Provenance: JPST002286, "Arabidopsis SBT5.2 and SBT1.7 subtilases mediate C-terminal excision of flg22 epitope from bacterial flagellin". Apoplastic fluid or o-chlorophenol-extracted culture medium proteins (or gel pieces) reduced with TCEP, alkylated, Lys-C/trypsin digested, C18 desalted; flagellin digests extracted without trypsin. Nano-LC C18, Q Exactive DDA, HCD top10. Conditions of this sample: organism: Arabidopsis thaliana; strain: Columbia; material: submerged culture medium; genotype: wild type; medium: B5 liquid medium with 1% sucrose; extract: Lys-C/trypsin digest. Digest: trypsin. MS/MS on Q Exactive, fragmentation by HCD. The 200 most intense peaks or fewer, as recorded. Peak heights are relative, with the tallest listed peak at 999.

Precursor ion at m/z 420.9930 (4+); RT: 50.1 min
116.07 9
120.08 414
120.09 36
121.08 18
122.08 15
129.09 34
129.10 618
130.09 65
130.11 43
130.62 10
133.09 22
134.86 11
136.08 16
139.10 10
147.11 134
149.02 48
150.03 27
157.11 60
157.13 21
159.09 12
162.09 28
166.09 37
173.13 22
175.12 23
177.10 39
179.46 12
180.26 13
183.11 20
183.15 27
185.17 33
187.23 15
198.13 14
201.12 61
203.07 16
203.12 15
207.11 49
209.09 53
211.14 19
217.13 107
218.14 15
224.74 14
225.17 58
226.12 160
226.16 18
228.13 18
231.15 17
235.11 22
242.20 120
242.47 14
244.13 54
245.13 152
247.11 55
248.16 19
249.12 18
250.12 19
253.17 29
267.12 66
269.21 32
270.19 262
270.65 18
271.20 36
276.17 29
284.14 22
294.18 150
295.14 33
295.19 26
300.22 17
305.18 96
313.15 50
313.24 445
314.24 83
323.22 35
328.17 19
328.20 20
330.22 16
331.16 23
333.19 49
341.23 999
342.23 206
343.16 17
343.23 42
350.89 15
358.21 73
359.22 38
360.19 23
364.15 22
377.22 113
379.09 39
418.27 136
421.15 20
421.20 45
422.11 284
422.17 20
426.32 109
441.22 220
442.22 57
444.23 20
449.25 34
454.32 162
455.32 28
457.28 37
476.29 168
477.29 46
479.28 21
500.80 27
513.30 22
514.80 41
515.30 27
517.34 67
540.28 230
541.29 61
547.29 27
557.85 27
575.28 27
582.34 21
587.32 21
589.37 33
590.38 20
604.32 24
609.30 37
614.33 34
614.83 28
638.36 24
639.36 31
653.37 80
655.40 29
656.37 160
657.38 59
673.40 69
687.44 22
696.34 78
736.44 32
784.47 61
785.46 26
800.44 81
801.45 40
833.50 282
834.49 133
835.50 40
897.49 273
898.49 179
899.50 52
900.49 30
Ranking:
1) RLALSDKPFLVM(ox)FK | 99%
Monoisotopic mass: 1679.9433 Da
Mass error: -0.2 ppm
Explained intensity: 71%
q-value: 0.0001
Order not shown by the fragments: R1-L2, S5-D6
Fragment ions: 341.23 b3; 129.10 y1-H2O; 313.24 a3; 120.08 immonium F; 833.50 y7-CH4SO; 897.49 y7; 270.19 b2; 540.28 y4; 441.22 y3; 342.23 b3 13C; 898.49 y7 13C; 476.29 y4-CH4SO; 454.32 b4; 656.37 b6; 245.13 int(PF); 294.18 y2; 147.11 y1; 834.49 y7-CH4SO 13C; 242.20 a2; 377.22 y3-CH4SO; 426.32 a4; 217.13 int(PF-CO); 314.24 a3 13C; 800.44 y6; 653.37 y5; 358.21 int(PFL); 130.09 y1-NH3; 541.29 y4 13C; 784.47 b7; 442.22 y3 13C; 247.11 int(VM(ox)); 244.13 int(DK); 313.15 int(SDK-H2O); 477.29 y4-CH4SO 13C; 130.11 y1-H2O 13C; 343.23 b3 13C2; 514.80 b9^2+; 835.50 y7-CH4SO 13C2; 359.22 int(PFL) 13C; 271.20 b2 13C; 323.22 b3-H2O; 449.25 y7^2+; 614.33 y10^2+; 589.37 y5-CH4SO; 736.44 y6-CH4SO; 253.17 b2-NH3; 276.17 y2-H2O; 614.83 y10^2+ 13C; 455.32 b4 13C; 515.30 b9^2+ 13C; 785.46 b7 13C; 295.19 y2 13C; 638.36 b6-H2O; 604.32 int(PFLVM(ox)); 331.16 int(SDK); 513.30 y8^2+; 226.16 int(KP); 270.65 y4^2+; 121.08 immonium F 13C; 203.07 int(SD); 218.14 int(PF-CO) 13C
Likely interfering peptide: ISQTFGLVIGTK/3 at m/z 421.91, with 201.12 b2; 248.16 y2; 305.18 y3; 418.27 y4; 517.34 y5; 687.44 y7